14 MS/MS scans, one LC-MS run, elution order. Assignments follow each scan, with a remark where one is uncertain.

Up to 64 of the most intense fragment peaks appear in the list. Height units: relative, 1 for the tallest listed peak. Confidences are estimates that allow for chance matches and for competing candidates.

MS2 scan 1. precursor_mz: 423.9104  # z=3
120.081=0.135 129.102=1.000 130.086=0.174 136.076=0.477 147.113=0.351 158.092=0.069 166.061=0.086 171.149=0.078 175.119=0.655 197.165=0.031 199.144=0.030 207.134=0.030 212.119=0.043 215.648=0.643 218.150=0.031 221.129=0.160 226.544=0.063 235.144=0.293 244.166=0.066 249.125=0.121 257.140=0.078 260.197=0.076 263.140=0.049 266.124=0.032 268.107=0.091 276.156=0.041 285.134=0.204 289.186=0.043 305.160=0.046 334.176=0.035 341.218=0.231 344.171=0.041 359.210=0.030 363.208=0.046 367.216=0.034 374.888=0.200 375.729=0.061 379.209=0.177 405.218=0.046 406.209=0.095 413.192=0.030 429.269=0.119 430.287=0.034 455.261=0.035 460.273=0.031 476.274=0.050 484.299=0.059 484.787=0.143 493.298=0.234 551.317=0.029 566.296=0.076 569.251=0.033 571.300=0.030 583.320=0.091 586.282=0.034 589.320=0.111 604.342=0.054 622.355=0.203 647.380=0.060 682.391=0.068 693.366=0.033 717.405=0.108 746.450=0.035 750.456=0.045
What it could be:
* FHQAIKDVRR | 0.98
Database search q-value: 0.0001 | Organism: Fervidobacterium pennivorans
Explained peaks: [(175.119, "y(1)"), (430.287, "y(3)"), (215.648, "y(3) 2+"), (429.269, "y(7) 2+"), (493.298, "y(8) 2+"), (374.888, "y(9) 3+"), (285.134, "b(2)"), (413.192, "b(3)"), (363.208, "b(6) 2+"), (158.092, "y(1)-NH3"), (207.134, "y(3)-NH3 2+"), (484.787, "y(8)-NH3 2+"), (257.140, "a(2)"), (120.081, "imm. F")]

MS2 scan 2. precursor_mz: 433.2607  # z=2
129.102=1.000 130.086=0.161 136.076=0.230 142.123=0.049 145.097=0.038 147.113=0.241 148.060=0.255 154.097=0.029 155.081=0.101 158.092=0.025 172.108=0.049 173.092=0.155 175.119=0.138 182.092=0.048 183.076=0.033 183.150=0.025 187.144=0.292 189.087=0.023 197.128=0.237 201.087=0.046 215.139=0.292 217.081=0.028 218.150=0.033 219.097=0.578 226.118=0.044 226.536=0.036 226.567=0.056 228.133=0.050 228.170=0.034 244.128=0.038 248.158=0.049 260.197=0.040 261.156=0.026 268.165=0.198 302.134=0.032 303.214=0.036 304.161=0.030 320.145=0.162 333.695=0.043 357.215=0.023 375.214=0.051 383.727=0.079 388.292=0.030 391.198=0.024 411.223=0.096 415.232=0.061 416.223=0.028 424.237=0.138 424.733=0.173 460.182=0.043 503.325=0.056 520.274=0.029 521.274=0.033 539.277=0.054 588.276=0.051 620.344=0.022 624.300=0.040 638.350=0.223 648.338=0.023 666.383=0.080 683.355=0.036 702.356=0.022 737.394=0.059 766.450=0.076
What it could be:
* VKVQYTK | 0.99
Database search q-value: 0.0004 | Organism: Fervidobacterium pennivorans
Explained peaks: [(147.113, "y(1)"), (248.158, "y(2)"), (411.223, "y(3)"), (539.277, "y(4)"), (638.350, "y(5)"), (766.450, "y(6)"), (383.727, "y(6) 2+"), (228.170, "b(2)"), (129.102, "y(1)-H2O"), (130.086, "y(1)-NH3"), (521.274, "y(4)-H2O"), (620.344, "y(5)-H2O"), (375.214, "y(6)-NH3 2+"), (391.198, "internal-VQY"), (136.076, "imm. Y")]

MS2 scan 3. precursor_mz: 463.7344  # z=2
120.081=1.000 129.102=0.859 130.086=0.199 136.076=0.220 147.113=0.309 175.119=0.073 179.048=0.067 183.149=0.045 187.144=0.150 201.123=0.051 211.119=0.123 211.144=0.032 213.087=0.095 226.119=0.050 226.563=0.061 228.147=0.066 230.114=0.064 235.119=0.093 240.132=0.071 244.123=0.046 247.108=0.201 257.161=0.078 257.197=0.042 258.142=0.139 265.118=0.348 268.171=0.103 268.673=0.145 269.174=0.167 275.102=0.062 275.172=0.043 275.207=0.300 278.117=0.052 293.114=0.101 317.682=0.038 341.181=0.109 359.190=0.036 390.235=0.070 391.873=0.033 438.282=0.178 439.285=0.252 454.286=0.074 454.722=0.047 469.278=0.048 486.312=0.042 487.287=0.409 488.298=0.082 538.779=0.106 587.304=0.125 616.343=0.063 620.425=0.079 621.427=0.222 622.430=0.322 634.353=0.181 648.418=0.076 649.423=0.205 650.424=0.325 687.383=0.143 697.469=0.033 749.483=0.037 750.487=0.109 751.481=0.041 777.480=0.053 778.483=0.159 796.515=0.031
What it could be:
* EYFPDKK | 0.99
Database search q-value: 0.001 | Organism: Fervidobacterium pennivorans
Explained peaks: [(147.113, "y(1)"), (275.207, "y(2)"), (390.235, "y(3)"), (487.287, "y(4)"), (634.353, "y(5)"), (317.682, "y(5) 2+"), (293.114, "b(2)"), (129.102, "y(1)-H2O"), (130.086, "y(1)-NH3"), (257.197, "y(2)-H2O"), (469.278, "y(4)-H2O"), (616.343, "y(5)-H2O"), (275.102, "b(2)-H2O"), (265.118, "a(2)"), (341.181, "internal-PDK"), (120.081, "imm. F"), (136.076, "imm. Y")]

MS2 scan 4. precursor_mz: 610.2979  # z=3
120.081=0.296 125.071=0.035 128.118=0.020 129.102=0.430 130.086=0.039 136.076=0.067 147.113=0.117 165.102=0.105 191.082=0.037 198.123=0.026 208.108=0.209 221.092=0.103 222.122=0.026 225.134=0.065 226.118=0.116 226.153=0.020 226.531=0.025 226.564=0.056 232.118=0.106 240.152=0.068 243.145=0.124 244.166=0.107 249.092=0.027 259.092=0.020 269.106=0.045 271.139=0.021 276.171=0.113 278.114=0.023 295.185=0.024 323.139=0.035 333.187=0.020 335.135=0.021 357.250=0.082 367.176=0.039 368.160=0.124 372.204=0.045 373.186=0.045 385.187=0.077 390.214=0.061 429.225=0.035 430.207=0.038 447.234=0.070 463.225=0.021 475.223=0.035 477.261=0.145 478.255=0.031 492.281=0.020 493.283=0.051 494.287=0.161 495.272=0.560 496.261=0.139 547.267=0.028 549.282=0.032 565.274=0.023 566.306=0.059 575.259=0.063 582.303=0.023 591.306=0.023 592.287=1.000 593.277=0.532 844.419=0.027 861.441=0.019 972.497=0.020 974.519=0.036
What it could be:
* M(ox)TEVAKEHANETDPLK | 0.60
Explained peaks: [(147.113, "y(1)"), (357.250, "y(3)"), (249.092, "b(2)"), (129.102, "y(1)-H2O"), (130.086, "y(1)-NH3"), (221.092, "a(2)")]

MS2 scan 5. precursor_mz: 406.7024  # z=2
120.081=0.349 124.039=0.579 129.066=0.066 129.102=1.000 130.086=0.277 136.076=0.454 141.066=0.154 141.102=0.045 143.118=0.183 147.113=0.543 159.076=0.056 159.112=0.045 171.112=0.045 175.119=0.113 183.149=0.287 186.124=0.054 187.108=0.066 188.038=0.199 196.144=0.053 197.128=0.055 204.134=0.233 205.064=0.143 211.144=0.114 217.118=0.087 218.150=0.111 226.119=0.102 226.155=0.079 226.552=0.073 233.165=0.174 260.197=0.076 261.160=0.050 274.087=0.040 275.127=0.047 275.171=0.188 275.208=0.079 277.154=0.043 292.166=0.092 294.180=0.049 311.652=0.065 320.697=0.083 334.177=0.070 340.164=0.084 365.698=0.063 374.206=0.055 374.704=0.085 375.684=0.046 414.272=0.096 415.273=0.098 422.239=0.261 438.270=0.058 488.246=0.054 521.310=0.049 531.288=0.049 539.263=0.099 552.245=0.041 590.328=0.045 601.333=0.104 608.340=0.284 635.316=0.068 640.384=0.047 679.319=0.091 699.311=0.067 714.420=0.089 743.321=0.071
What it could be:
* GM(ox)SVFAGK | 0.99
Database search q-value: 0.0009 | Organism: Fervidobacterium pennivorans
Explained peaks: [(147.113, "y(1)"), (204.134, "y(2)"), (275.171, "y(3)"), (422.239, "y(4)"), (521.310, "y(5)"), (261.160, "y(5) 2+"), (608.340, "y(6)"), (205.064, "b(2)"), (129.102, "y(1)-H2O"), (130.086, "y(1)-NH3"), (186.124, "y(2)-H2O"), (187.108, "y(2)-NH3"), (590.328, "y(6)-H2O"), (141.066, "b(2)-CH4SO"), (274.087, "b(3)-H2O"), (374.704, "parent-CH4SO 2+"), (334.177, "internal-SVF"), (120.081, "imm. F")]

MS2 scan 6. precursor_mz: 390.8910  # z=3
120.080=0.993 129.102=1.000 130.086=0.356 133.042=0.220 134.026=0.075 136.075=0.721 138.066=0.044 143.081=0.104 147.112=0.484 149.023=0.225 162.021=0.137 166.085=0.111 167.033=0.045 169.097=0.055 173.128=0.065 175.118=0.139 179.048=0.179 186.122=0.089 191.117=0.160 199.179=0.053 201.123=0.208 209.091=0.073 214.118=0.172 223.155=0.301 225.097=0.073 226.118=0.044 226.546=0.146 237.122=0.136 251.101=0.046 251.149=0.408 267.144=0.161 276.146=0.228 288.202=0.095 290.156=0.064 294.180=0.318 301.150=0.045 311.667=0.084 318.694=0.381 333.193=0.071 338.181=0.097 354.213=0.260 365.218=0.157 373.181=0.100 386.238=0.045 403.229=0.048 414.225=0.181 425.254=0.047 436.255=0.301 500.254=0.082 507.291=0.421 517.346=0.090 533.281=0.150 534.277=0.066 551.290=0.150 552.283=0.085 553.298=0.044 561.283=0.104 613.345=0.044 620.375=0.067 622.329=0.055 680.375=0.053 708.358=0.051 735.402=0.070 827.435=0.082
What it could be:
* HLGKDIAAAFK | 0.99
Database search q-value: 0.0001 | Organism: Fervidobacterium pennivorans
Explained peaks: [(147.112, "y(1)"), (294.180, "y(2)"), (365.218, "y(3)"), (436.255, "y(4)"), (507.291, "y(5)"), (620.375, "y(6)"), (251.149, "b(2)"), (551.290, "b(5)"), (276.146, "b(5) 2+"), (129.102, "y(1)-H2O"), (130.086, "y(1)-NH3"), (533.281, "b(5)-H2O"), (267.144, "b(5)-H2O 2+"), (223.155, "a(2)"), (143.081, "internal-AA"), (186.122, "internal-GK"), (214.118, "internal-AAA"), (301.150, "internal-GKD"), (120.080, "imm. F")]

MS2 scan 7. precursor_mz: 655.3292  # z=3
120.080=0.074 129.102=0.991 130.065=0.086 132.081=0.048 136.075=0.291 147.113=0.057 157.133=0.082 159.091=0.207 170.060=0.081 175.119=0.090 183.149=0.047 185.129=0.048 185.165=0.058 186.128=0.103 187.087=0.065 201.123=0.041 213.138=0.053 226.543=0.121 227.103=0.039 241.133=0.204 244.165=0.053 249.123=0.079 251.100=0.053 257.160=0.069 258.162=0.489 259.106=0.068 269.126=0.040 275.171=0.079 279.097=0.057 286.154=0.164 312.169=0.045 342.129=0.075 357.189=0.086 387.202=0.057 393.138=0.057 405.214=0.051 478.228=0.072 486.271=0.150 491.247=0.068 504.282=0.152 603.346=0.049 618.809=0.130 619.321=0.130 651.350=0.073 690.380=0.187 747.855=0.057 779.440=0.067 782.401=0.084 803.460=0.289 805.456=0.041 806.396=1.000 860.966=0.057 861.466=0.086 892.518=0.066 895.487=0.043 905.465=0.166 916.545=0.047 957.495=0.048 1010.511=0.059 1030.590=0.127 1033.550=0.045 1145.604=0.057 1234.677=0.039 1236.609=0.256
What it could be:
* WVALSGNPEDIYKTDQK | 0.99
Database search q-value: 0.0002 | Organism: Fervidobacterium pennivorans
Explained peaks: [(147.113, "y(1)"), (275.171, "y(2)"), (491.247, "y(4)"), (782.401, "y(6)"), (895.487, "y(7)"), (1010.511, "y(8)"), (1236.609, "y(10)"), (618.809, "y(10) 2+"), (747.855, "y(13) 2+"), (286.154, "b(2)"), (357.189, "b(3)"), (129.102, "y(1)-H2O"), (257.160, "y(2)-H2O"), (187.087, "y(3)-NH3 2+"), (258.162, "a(2)"), (269.126, "internal-GNP"), (342.129, "internal-PED"), (136.075, "imm. Y"), (159.091, "imm. W")]
Probable co-eluting peptide: YDGGIISSEIVR, charge 2, m/z 654.84; its peaks: y(1) 175.119, b(2) 279.097, b(4) 393.138, y(5) 603.346, y(6) 690.380, y(7) 803.460, y(8) 916.545, y(10) 1030.590

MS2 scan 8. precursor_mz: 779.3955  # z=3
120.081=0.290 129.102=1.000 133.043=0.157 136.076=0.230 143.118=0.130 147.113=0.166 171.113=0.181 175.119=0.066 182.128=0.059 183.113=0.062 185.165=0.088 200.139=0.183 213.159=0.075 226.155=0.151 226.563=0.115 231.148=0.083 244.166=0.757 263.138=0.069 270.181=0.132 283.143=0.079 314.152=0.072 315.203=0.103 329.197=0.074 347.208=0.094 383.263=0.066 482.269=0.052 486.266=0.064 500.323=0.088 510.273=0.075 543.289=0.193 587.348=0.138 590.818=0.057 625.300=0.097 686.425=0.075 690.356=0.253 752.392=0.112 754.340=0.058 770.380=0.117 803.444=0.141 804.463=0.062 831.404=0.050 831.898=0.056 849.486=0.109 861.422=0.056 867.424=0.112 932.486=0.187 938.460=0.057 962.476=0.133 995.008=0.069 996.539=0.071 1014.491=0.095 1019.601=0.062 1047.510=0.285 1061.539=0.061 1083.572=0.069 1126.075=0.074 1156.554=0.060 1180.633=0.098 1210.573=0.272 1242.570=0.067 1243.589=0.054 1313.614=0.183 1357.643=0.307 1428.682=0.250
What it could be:
* GLC(cam)PFHLETTPSFYVSPQKK | 0.90
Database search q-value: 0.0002 | Organism: Fervidobacterium pennivorans
Explained peaks: [(147.113, "y(1)"), (500.323, "y(4)"), (587.348, "y(5)"), (686.425, "y(6)"), (849.486, "y(7)"), (996.539, "y(8)"), (1083.572, "y(9)"), (1180.633, "y(10)"), (590.818, "y(10) 2+"), (171.113, "b(2)"), (1156.554, "b(10)"), (129.102, "y(1)-H2O"), (995.008, "y(17)-NH3 2+"), (143.118, "a(2)"), (120.081, "imm. F"), (133.043, "imm. C(cam)"), (136.076, "imm. Y")]

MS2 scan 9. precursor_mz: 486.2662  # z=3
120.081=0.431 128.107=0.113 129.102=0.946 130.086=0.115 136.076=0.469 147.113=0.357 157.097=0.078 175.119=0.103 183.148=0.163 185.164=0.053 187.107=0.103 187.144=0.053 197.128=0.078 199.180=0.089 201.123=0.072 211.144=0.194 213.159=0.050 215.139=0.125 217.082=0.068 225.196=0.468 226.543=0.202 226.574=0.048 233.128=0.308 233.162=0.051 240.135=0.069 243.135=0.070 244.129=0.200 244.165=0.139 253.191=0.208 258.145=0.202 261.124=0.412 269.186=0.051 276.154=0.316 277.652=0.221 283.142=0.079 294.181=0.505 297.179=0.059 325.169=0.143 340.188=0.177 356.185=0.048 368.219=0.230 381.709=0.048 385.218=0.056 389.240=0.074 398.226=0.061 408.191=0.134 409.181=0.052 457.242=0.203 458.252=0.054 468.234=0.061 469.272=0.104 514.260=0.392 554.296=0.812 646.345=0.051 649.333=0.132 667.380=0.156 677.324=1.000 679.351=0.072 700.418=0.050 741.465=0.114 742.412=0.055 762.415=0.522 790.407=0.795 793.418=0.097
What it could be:
* IRDEYIIPYFK | 0.99
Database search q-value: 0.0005 | Organism: Fervidobacterium pennivorans
Explained peaks: [(147.113, "y(1)"), (294.181, "y(2)"), (457.242, "y(3)"), (554.296, "y(4)"), (277.652, "y(4) 2+"), (667.380, "y(5)"), (385.218, "b(3)"), (514.260, "b(4)"), (677.324, "b(5)"), (790.407, "b(6)"), (129.102, "y(1)-H2O"), (130.086, "y(1)-NH3"), (649.333, "a(5)"), (762.415, "a(6)"), (183.148, "internal-IP-CO"), (211.144, "internal-IP"), (233.128, "internal-PY-CO"), (261.124, "internal-PY"), (408.191, "internal-PYF"), (120.081, "imm. F"), (136.076, "imm. Y")]

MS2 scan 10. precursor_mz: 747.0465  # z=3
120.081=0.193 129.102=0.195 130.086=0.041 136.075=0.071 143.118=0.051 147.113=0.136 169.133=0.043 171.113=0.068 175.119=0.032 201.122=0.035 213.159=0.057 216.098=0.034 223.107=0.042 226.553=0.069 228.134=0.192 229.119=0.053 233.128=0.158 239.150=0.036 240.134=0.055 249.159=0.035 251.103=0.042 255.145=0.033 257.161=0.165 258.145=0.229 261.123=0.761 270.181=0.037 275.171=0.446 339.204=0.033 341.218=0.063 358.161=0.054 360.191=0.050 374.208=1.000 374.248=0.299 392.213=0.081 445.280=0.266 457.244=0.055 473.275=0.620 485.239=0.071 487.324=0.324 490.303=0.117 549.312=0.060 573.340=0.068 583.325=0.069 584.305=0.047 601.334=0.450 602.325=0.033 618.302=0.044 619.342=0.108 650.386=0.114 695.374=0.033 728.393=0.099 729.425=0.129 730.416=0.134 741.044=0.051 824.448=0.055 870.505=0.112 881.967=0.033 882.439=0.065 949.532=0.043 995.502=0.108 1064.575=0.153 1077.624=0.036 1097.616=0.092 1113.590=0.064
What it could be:
* QSFNDGVEEGVKGKIDEFIK | 0.90
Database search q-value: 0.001 | Organism: Fervidobacterium pennivorans
Explained peaks: [(147.113, "y(1)"), (949.532, "y(8)"), (1077.624, "y(9)"), (824.448, "y(15) 2+"), (881.967, "y(16) 2+"), (216.098, "b(2)"), (129.102, "y(1)-H2O"), (130.086, "y(1)-NH3"), (741.044, "parent-H2O 3+"), (120.081, "imm. F")]

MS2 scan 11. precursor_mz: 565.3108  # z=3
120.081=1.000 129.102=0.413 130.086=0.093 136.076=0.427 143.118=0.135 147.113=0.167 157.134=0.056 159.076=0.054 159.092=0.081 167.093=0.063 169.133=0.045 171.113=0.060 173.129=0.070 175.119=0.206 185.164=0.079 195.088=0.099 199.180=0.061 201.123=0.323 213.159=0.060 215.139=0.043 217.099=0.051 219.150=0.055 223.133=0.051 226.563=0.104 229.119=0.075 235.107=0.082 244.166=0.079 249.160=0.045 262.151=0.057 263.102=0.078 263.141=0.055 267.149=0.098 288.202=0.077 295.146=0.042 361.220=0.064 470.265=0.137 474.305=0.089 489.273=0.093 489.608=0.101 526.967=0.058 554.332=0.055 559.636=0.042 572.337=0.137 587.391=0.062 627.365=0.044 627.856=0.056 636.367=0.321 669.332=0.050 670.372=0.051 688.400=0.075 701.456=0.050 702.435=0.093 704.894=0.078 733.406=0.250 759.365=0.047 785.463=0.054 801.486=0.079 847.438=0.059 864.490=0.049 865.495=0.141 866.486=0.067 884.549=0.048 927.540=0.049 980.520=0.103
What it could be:
* DLGHQMVLILENRR | 0.90
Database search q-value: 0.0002 | Organism: Fervidobacterium pennivorans
Explained peaks: [(175.119, "y(1)"), (223.133, "y(3) 2+"), (572.337, "y(9) 2+"), (636.367, "y(10) 2+"), (704.894, "y(11) 2+"), (470.265, "y(11) 3+"), (733.406, "y(12) 2+"), (489.273, "y(12) 3+"), (526.967, "y(13) 3+"), (229.119, "b(2)"), (627.365, "y(10)-H2O 2+"), (627.856, "y(10)-NH3 2+"), (201.123, "a(2)"), (559.636, "parent-NH3 3+"), (489.608, "y(12) 3+ isotope")]
Probable co-eluting peptide: FDYNLLVSR, charge 2, m/z 563.80; its peaks: y(2) 262.151, b(2) 263.102, y(3) 361.220, y(4) 474.305, y(5) 587.391, y(7) 864.490

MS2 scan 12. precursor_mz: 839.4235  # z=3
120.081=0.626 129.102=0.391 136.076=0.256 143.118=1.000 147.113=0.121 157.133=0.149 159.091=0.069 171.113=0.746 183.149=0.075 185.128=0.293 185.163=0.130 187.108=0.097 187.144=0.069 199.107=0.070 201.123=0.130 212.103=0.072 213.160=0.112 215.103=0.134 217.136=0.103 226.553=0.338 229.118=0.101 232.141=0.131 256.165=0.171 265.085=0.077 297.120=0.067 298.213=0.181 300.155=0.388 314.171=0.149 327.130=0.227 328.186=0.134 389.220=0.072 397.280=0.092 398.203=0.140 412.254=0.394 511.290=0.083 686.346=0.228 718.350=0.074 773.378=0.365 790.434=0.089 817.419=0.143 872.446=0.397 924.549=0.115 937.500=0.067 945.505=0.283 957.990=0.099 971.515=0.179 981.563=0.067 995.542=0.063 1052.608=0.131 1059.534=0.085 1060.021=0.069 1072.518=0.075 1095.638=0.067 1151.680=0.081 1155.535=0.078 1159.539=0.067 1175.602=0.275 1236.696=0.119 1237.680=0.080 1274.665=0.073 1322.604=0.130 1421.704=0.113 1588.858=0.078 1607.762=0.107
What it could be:
* GIEVPTAQIWVYSFMDKGEAFK | 0.90
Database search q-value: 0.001 | Organism: Fervidobacterium pennivorans
Explained peaks: [(147.113, "y(1)"), (1072.518, "y(9)"), (1159.539, "y(10)"), (1322.604, "y(11)"), (1421.704, "y(12)"), (1607.762, "y(13)"), (1059.534, "y(18) 2+"), (171.113, "b(2)"), (300.155, "b(3)"), (129.102, "y(1)-H2O"), (143.118, "a(2)"), (398.203, "internal-PTAQ"), (511.290, "internal-PTAQI"), (120.081, "imm. F"), (136.076, "imm. Y"), (159.091, "imm. W")]
Probable co-eluting peptide: LAIVLDDKVQFVGFVVSPIEDGR, charge 3, m/z 839.46; its peaks: b(2) 185.128, y(2) 232.141, b(3) 298.213, b(4) 397.280, y(6) 686.346, y(7) 773.378, y(8) 872.446, y(9) 971.515, b(10) 1095.638, y(11) 1175.602

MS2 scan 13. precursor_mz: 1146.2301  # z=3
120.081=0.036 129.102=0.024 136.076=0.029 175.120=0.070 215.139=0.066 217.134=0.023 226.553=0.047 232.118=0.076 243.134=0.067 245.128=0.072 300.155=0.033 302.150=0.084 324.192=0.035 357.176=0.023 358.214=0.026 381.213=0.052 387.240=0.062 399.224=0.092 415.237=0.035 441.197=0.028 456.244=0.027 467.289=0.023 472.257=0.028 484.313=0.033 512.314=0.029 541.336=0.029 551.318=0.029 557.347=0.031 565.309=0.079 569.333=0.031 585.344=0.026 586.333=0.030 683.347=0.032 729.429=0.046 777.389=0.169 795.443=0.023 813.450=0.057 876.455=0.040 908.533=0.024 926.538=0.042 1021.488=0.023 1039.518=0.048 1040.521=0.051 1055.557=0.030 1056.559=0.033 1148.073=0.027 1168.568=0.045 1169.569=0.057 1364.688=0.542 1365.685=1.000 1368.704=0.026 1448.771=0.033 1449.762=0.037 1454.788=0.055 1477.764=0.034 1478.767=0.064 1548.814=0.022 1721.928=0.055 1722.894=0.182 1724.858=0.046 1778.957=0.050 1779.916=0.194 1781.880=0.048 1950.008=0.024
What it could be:
* VMENILQAYPDIDAVFAQNDEM(ox)ALGAIEAIR | 0.55
* VM(ox)ENILQAYPDIDAVFAQNDEMALGAIEAIR | 0.05
The fragments leave the site open.
Explained peaks (first sequence): [(175.120, "y(1)"), (729.429, "y(7)"), (683.347, "b(6)-NH3"), (120.081, "imm. F"), (136.076, "imm. Y")]

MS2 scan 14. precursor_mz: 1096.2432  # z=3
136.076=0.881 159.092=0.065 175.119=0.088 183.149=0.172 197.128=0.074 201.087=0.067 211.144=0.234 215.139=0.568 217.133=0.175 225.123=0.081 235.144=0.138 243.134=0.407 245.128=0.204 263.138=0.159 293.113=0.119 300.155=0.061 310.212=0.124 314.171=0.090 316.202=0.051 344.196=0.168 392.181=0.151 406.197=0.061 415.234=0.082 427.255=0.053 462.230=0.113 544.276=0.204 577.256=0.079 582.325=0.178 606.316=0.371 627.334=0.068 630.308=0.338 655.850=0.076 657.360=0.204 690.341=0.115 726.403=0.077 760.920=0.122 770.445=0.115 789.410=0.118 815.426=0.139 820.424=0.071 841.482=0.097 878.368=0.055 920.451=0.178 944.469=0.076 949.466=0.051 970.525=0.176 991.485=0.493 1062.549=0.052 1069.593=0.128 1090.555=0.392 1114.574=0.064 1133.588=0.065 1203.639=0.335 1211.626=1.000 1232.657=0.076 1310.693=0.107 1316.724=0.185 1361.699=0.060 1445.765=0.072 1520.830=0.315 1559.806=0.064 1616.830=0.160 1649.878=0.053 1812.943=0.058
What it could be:
* EIYPFVAEILAEVYEPIVPGLEGKPGEAEK | 0.90
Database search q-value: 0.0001 | Organism: Fervidobacterium pennivorans
Explained peaks: [(630.308, "y(6)"), (815.426, "y(8)"), (944.469, "y(9)"), (1114.574, "y(11)"), (1211.626, "y(12)"), (606.316, "y(12) 2+"), (1310.693, "y(13)"), (655.850, "y(13) 2+"), (1520.830, "y(15)"), (760.920, "y(15) 2+"), (1649.878, "y(16)"), (1812.943, "y(17)"), (243.134, "b(2)"), (406.197, "b(3)"), (820.424, "b(7)"), (949.466, "b(8)"), (1062.549, "b(9)"), (225.123, "b(2)-H2O"), (215.139, "a(2)"), (183.149, "internal-PI-CO"), (197.128, "internal-VP"), (201.087, "internal-AE"), (211.144, "internal-PI"), (217.133, "internal-PF-CO"), (235.144, "internal-VY-CO"), (245.128, "internal-PF"), (263.138, "internal-VY"), (293.113, "internal-YE"), (300.155, "internal-VAE"), (310.212, "internal-PIV"), (314.171, "internal-AEI"), (344.196, "internal-PFV"), (392.181, "internal-EVY"), (415.234, "internal-PFVA"), (427.255, "internal-AEIL"), (544.276, "internal-PFVAE"), (582.325, "internal-PGLEGK"), (657.360, "internal-PFVAEI"), (136.076, "imm. Y")]

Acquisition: Taxon: Fervidobacterium pennivorans DSM 9078. The study asks which enzymes the thermophilic anaerobe Fervidobacterium pennivorans DSM 9078 uses to degrade chicken feather keratin. Cells were grown with feather or glucose as the sole carbon source, and both the cellular proteome and the exoproteome were analysed by label-free shotgun proteomics. Sample conditions: strain: DSM 9078; genome: CP003260. The digest was prepared with trypsin. Which instrument? Orbitrap Exploris 480.